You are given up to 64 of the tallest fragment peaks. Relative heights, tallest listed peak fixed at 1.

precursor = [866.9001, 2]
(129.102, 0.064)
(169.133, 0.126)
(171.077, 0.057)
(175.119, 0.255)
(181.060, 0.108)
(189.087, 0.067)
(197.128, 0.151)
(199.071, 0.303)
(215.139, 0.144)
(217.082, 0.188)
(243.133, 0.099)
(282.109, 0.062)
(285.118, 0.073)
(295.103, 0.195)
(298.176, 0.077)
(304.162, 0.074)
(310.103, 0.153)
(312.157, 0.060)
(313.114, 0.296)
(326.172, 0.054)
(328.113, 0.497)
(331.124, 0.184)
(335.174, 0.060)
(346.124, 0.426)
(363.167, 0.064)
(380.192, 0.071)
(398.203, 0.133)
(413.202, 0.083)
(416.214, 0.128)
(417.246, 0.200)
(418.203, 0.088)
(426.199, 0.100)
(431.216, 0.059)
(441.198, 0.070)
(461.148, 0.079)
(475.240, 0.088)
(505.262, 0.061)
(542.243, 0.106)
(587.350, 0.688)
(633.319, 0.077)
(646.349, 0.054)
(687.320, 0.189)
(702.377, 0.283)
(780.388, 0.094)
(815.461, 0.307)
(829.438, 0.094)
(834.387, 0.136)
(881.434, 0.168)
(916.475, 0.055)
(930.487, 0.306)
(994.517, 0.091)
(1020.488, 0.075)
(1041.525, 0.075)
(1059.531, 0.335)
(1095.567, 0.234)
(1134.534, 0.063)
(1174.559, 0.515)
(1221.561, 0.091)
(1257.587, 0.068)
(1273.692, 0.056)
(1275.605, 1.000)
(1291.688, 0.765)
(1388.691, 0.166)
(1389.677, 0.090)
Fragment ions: 175.119: y1 +R | 475.240: y3 +NW | 687.320: y5 +PD | 834.387: y6 +F | 1020.488: y8 +SV | 1134.534: y9 +N | 1221.561: y10 +S | 363.167: b4-18
Interpretation: EPGPMSNSVFPDNWR [0.85] or something else [0.15]
Modifications: none
Molecular formula: C76H109N21O24S
Precursor mass error: +10.5 ppm
Matched intensity: 9%
Cleavages seen: 7 of 14
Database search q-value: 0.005
Protein match: Serine/threonine-protein kinase 3 (Stk3, Q9JI10)
Residues: 422-436
Species: Mus musculus
Neutral mass: 1731.786 Da
Order taken from the database: E1-M5, S8-V9, P11-D12, N13-W14

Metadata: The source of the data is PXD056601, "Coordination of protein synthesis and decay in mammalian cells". In terms of species, the sample is from Mus musculus. The proteins were cleaved with trypsin. Recorded with HCD fragmentation (instrument: Orbitrap Exploris 480).